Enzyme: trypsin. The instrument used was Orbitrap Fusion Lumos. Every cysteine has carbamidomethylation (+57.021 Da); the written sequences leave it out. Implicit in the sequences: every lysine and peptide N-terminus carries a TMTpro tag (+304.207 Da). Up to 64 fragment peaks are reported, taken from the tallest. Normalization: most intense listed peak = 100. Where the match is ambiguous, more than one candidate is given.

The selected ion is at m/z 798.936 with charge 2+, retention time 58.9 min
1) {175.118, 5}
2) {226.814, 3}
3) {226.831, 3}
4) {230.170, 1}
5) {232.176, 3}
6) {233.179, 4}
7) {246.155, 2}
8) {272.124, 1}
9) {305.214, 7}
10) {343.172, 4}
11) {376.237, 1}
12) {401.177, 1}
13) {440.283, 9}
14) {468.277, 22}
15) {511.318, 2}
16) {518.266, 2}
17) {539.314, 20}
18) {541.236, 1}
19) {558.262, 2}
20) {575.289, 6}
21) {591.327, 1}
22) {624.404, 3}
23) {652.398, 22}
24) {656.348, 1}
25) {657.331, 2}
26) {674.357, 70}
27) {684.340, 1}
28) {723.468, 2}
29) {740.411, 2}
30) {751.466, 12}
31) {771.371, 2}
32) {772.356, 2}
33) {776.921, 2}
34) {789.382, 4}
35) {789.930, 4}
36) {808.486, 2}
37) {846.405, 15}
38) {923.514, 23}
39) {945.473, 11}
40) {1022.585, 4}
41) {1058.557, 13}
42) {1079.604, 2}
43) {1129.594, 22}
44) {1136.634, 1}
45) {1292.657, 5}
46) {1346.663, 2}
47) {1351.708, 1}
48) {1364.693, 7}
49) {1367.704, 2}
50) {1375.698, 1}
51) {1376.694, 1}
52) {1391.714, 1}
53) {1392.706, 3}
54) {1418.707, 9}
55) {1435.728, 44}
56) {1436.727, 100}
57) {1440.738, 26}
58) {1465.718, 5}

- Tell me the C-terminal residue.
  That is arginine (R).

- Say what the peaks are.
  175.118 (y1); 246.155 (y2); 272.124 (internal-VGD); 305.214 (whole tag); 343.172 (y3-NH3); 440.283 (a1); 468.277 (b1); 511.318 (a2); 518.266 (y5); 539.314 (b2); 558.262 (y6-NH3); 575.289 (y6); 624.404 (a3); 652.398 (b3); 656.348 (y7-H2O); 657.331 (y7-NH3); 674.357 (y7); 723.468 (a4); 751.466 (b4); 771.371 (y8-H2O); 772.356 (y8-NH3); 789.382 (y8); 789.930 (precursor-H2O^2); 808.486 (b5); 846.405 (y9); 923.514 (b6); 945.473 (y10); 1022.585 (b7); 1058.557 (y11); 1079.604 (b8); 1129.594 (y12); 1136.634 (b9); 1351.708 (b11)

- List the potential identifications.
  1) YALVGDVGGTNAR | 99%

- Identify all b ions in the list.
  b1, b2, b3, b4, b5, b6, b7, b8, b9 and b11.